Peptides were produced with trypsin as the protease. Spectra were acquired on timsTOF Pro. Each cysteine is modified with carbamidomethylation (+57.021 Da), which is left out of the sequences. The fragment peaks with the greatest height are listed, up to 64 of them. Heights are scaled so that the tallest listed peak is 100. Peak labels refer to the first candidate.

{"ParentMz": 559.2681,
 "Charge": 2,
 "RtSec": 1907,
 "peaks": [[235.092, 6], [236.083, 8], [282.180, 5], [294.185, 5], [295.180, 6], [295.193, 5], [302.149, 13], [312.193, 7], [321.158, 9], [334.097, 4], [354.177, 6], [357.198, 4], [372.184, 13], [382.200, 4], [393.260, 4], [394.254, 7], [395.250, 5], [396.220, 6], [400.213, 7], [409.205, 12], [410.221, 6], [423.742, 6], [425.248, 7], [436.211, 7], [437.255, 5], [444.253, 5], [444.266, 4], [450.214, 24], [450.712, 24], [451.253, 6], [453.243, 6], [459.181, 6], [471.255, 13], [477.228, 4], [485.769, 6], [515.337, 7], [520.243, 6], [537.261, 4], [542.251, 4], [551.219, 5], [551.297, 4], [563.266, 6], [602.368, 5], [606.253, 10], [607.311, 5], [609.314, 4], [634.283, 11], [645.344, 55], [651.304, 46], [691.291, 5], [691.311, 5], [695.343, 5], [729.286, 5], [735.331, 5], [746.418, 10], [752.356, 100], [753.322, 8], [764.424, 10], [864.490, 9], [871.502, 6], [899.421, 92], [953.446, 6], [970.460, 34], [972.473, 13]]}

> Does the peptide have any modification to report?
No, nothing to report.

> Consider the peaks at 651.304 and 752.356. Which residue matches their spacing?
The spacing of 101.052 matches threonine (T), whose residue mass is 101.048.

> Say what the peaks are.
* 294.185 = y2
* 409.205 = y3
* 450.214 = y7++
* 450.712 = y7++ isotope
* 459.181 = internal TNQD
* 477.228 = y8-NH3++
* 520.243 = y4-NH3
* 537.261 = y4
* 563.266 = b5-H2O
* 634.283 = y5-NH3
* 651.304 = y5
* 691.311 = b6-H2O
* 735.331 = y6-NH3
* 752.356 = y6
* 899.421 = y7
* 953.446 = y8-NH3
* 970.460 = y8

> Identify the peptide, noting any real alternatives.
FAFTNQDFK
Estimated probability: 99%
Alternatives: none

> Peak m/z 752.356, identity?
The peak at m/z 752.356 is assigned to y6, which represents the last 6 residues (TNQDFK), charge 1+.

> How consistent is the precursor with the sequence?
The deviation from the calculated m/z of 559.2693 is -2.1 ppm.